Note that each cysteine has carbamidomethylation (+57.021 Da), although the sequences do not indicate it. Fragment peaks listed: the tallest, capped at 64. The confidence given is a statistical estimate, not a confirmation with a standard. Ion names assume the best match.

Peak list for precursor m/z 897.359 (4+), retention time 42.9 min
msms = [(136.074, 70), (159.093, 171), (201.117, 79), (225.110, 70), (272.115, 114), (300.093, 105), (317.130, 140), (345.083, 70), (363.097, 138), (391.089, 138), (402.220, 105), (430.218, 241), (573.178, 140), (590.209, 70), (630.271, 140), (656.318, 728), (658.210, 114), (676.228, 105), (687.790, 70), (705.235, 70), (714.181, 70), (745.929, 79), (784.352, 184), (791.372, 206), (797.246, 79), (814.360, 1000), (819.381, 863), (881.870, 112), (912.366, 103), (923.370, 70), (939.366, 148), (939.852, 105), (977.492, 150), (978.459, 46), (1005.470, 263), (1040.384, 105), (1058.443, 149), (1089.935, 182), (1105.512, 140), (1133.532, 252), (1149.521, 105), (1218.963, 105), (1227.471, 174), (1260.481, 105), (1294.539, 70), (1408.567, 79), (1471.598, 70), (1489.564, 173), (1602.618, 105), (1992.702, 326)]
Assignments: y5 = 630.271 | y7 = 814.360 | y9 = 1058.443 | y11 = 1260.481 | y13 = 1489.564 | y14 = 1602.618 | y16++ = 939.366 | y17 = 1992.702 | y19++ = 1089.935 | y21++ = 1227.471 | b3 = 430.218 | b5 = 656.318 | b6 = 819.381 | b7 = 1005.470 | b8 = 1133.532 | b10 = 1408.567 | y8-NH3 = 912.366 | a3 = 402.220 | int CDS-H2O = 345.083 | int CDS = 363.097 | int DDC = 391.089 | imm(Y) = 136.074 | imm(W) = 159.093
Best match: RCIPEYWQCDSVDDCLDNSDEDPSHCASR - 99%
Molecular formula: C143H212N44O57S4 | Share of listed intensity explained: 67% | Source protein: Low-density lipoprotein receptor-related protein 2 (Lrp2, A2ARV4) | Location: 3607-3635 | Taxon: Mus musculus | Order not fixed by the main ion series: R1-I3, P4-E5, C9-D10, S11-V12, D14-C15, D17-N18, S19-D20, E21-D22, P23-S24, H25-R29

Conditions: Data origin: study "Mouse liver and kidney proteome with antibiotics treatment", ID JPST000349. The sample is from Mus musculus. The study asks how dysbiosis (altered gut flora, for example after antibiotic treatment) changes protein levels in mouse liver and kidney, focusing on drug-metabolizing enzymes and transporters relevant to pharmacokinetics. The sample: material: kidney. Digestion was done with trypsin. The spectra were recorded on TripleTOF 5600.